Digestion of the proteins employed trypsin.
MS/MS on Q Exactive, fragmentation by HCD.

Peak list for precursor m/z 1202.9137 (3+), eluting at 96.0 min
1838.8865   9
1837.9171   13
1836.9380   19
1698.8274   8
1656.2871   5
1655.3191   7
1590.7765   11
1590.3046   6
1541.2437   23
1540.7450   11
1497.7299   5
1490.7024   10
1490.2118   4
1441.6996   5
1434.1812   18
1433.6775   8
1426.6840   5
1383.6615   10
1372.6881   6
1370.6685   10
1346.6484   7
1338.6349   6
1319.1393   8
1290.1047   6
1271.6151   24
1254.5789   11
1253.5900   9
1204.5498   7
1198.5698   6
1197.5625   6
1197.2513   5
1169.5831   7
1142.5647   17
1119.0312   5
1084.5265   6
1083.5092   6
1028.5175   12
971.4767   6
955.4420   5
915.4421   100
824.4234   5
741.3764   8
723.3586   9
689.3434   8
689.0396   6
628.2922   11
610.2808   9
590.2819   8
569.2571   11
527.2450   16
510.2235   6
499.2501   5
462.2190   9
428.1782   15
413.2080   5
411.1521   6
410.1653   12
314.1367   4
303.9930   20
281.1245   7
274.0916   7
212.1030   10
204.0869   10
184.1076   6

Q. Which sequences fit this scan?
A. NPSEVTLTEIQSTEHLEEQAVENIPEVQGEEK (99%)

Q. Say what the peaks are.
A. y4 = 462.2190, y5 = 590.2819, y6 = 689.3434, y8 = 915.4421, y9 = 1028.5175, y10 = 1142.5647, y11 = 1271.6151, y12 = 1370.6685, y13 = 1441.6996, y15 = 1698.8274, y25^2 = 1433.6775, y26^2 = 1490.2118, y27^2 = 1540.7450, b2 = 212.1030, b4 = 428.1782, b5 = 527.2450, b6 = 628.2922, b7 = 741.3764, b9 = 971.4767, b19^2 = 1083.5092, b20^2 = 1119.0312, b23^2 = 1290.1047, b24^2 = 1346.6484, y11-18 = 1253.5900, y11-17 = 1254.5789, b3-18 = 281.1245, b4-18 = 410.1653, b4-17 = 411.1521, b5-17 = 510.2235, b6-18 = 610.2808, b7-18 = 723.3586, b8-18 = 824.4234, b13-17 = 1383.6615, a2 = 184.1076, a5 = 499.2501, p-17^3 = 1197.2513, internal PSE = 314.1367, y25^2 iso1 = 1434.1812, y26^2 iso1 = 1490.7024, y27^2 iso1 = 1541.2437

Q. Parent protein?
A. Crystallin beta-gamma domain containing 3 (CRYBG3, G3MZ11), residues 1225 to 1256.

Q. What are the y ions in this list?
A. y4, y5, y6, y8, y9, y10, y11, y12, y13, y15, y25, y26 and y27.

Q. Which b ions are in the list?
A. b2, b4, b5, b6, b7, b9, b19, b20, b23 and b24.